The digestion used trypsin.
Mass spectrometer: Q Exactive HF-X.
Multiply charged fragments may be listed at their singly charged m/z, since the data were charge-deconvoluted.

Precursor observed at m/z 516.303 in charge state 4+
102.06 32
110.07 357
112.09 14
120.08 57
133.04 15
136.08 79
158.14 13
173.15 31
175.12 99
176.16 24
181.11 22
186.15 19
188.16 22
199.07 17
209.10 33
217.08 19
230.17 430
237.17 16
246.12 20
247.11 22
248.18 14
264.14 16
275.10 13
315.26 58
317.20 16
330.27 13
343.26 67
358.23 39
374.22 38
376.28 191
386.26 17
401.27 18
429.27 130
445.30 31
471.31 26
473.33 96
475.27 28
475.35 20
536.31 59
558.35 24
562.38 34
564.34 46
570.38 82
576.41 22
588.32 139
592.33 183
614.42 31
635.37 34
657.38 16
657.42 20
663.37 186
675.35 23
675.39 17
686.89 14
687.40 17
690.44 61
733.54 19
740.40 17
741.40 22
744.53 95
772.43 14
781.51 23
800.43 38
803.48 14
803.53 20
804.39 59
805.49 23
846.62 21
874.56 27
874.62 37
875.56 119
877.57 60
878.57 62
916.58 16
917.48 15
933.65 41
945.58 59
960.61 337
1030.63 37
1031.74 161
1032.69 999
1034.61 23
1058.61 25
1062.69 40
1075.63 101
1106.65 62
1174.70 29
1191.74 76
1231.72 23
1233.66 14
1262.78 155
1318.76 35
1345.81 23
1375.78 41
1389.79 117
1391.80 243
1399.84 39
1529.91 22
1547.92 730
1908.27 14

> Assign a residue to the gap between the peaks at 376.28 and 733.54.
Difference 357.26, in line with lysine (K) with a TMT 6/10/11-plex tag (residue mass 357.26).

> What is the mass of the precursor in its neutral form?
2061.183 Da [(m/z − 1.00728) × 4].

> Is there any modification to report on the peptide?
Yes - a TMT 6/10/11-plex tag on the N-terminus, a TMT 6/10/11-plex tag on K12 and a TMT 6/10/11-plex tag on K13.

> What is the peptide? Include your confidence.
[TMT6plex]-GAAYAHAEESIK[TMT6plex]K[TMT6plex] (confidence 0.99)

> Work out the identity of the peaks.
[(102.06, "imm(E)"), (110.07, "imm(H)"), (136.08, "imm(Y)"), (230.17, "cleaved tag"), (358.23, "b2"), (376.28, "y1"), (401.27, "a3"), (429.27, "b3"), (564.34, "a4"), (592.33, "b4"), (635.37, "a5"), (663.37, "b5"), (733.54, "y2"), (772.43, "a6"), (800.43, "b6"), (846.62, "y3"), (933.65, "y4"), (1062.69, "y5"), (1174.70, "y6-NH3"), (1191.74, "y6"), (1262.78, "y7"), (1399.84, "y8")]

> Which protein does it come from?
2-hydroxyacyl-CoA lyase 1 (HACL1, Q9UJ83), residues 223 to 235.

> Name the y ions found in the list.
y1, y2, y3, y4, y5, y6, y7 and y8.